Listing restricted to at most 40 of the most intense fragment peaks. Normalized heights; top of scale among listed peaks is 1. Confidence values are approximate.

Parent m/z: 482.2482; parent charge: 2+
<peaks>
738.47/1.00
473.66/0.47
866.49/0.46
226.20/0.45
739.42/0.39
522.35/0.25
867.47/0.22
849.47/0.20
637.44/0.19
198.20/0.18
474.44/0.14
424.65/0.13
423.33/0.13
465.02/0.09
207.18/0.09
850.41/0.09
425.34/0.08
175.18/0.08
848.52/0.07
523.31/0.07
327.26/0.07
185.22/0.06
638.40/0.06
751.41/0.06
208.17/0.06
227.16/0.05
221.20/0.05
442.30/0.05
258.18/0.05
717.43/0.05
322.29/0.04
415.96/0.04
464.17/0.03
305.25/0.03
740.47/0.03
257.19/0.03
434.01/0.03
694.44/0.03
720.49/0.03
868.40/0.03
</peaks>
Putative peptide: PQTDVTFR - secure
Modified residues: none; Molecular formula: C42H66N12O14; Theoretical neutral mass: 962.4821 Da; Explained intensity: 79%; Measured neutral mass: 962.482 Da; Cleavage: one end was not made by the enzyme; Residues whose order the peaks leave open: none
Marked peaks:
- y1, 175.18
- y2, 322.29
- y3, 423.33
- y4, 522.35
- y5, 637.44
- y6, 738.47
- y7, 866.49
- y7++, 434.01
- b2, 226.20
- b3, 327.26
- b4, 442.30
- y2-NH3, 305.25
- y6-H2O, 720.49
- y7-H2O, 848.52
- y7-NH3, 849.47
- a2, 198.20
- parent-H2O++, 473.66
- y5 M+1, 638.40
- y6 M+1, 739.42
- y7-NH3 M+1, 850.41
- y7 M+1, 867.47

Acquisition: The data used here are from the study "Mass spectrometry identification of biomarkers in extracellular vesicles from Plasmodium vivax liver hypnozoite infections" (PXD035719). enzyme=trypsin. The instrument in this experiment was Orbitrap Fusion Lumos; ions were fragmented by HCD. MS2 resolution: low (0.5 m/z tolerance).